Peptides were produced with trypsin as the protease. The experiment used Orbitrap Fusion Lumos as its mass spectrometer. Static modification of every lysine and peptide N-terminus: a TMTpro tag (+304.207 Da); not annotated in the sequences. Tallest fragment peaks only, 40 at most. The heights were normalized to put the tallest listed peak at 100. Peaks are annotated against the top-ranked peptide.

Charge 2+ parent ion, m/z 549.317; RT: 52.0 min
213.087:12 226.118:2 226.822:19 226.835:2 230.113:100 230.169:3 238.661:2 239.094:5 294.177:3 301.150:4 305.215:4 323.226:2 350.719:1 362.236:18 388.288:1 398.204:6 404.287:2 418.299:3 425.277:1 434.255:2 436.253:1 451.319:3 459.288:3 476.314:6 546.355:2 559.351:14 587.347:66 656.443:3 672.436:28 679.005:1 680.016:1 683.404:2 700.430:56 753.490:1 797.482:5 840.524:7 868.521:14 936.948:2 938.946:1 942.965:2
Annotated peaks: [(230.113, "y(2)"), (301.150, "y(3)"), (398.204, "y(4)"), (362.236, "b(1)"), (459.288, "b(2)"), (587.347, "b(3)"), (700.430, "b(4)"), (797.482, "b(5)"), (868.521, "b(6)"), (213.087, "y(2)-NH3"), (683.404, "b(4)-NH3"), (559.351, "a(3)"), (672.436, "a(4)"), (840.524, "a(6)"), (226.118, "internal PQ"), (436.253, "internal PQLP"), (305.215, "whole tag")]
Peptide call: GPQLPAPN 99%
Molecular formula: C43[13C]7H81N11[15N]2O14
Matched intensity: 84%
Bond coverage: 6 of 7
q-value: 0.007
Observed mass: 1096.619 Da
Peptide ends: one end was not made by the enzyme